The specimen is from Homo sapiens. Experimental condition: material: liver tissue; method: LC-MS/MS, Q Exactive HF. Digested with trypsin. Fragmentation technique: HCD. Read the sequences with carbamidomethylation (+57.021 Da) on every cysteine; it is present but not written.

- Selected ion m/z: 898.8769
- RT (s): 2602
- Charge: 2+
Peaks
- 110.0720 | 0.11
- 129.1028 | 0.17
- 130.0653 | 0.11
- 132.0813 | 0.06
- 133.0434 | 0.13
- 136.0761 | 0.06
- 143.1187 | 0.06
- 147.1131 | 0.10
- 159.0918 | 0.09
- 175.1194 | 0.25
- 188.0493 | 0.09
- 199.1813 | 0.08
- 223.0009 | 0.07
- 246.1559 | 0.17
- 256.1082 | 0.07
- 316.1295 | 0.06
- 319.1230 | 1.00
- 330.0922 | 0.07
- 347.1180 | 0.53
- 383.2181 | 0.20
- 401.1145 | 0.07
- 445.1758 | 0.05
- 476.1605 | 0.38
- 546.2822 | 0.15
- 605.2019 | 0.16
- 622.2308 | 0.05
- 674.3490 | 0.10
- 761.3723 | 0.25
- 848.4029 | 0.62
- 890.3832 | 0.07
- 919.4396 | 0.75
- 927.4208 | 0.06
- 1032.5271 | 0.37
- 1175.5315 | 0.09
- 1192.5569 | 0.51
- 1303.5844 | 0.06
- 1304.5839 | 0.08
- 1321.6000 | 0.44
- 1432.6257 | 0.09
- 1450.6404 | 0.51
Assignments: 175.12: y1 +R, 246.16: y2 +A, 383.22: y3 +H, 546.28: y4 +Y, 761.37: y6 +SQ, 848.40: y7 +S, 919.44: y8 +A, 1032.53: y9 +L, 1192.56: y10 +C, 1321.60: y11 +E, 1450.64: y12 +E, 347.12: b2 +CW, 476.16: b3 +E, 605.20: b4 +E, 1175.53: y10-NH3, 1303.58: y11-H2O, 1432.63: y12-H2O, 133.04: a1, 319.12: a2, 316.13: internal WE, 445.18: internal WEE, 110.07: H immonium, 136.08: Y immonium, 159.09: W immonium, 1304.58: y11-H2O 13C
Sequence: CWEECLASSQYHAR
Estimated confidence: 99%
Share of listed intensity explained: 85% | Cleavages seen: 11 of 13